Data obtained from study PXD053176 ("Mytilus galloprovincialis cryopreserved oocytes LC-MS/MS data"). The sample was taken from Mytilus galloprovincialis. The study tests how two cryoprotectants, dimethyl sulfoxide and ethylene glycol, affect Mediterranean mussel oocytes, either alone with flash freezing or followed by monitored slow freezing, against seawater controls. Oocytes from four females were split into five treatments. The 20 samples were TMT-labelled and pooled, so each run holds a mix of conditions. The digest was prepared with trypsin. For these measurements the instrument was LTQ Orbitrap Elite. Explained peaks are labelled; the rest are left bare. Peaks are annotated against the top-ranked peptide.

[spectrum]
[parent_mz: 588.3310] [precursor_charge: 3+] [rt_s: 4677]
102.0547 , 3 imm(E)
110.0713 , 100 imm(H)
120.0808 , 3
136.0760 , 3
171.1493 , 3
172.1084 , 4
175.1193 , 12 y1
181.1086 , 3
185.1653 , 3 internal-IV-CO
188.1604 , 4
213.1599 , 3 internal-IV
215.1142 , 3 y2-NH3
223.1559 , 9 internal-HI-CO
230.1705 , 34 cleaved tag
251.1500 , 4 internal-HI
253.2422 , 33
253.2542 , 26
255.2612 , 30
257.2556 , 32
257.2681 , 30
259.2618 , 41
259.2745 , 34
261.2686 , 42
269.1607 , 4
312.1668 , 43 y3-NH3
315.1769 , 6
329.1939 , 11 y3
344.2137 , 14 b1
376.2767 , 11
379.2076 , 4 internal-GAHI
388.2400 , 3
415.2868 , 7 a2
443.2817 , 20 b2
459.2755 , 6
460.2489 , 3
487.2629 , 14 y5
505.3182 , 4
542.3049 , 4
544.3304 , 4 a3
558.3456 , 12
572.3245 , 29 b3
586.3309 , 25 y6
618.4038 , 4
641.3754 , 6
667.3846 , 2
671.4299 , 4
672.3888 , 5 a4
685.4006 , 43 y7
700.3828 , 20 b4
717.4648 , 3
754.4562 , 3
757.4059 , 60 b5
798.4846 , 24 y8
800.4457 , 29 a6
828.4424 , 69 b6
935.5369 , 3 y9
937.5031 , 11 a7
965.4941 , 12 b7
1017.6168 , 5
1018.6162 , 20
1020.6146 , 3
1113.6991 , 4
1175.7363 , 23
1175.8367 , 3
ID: (+229.16)-NVEQGAHIVVGTPGR (high)
Modifications: a TMT 6/10/11-plex tag on the N-terminus; Molecular formula: C73[13C]4H128N23[15N]O23; Monoisotopic mass: 1761.9689 Da; Error: +1.3 ppm; Explained intensity: 60%; Order not shown by the fragments: G11-T12, P13-G14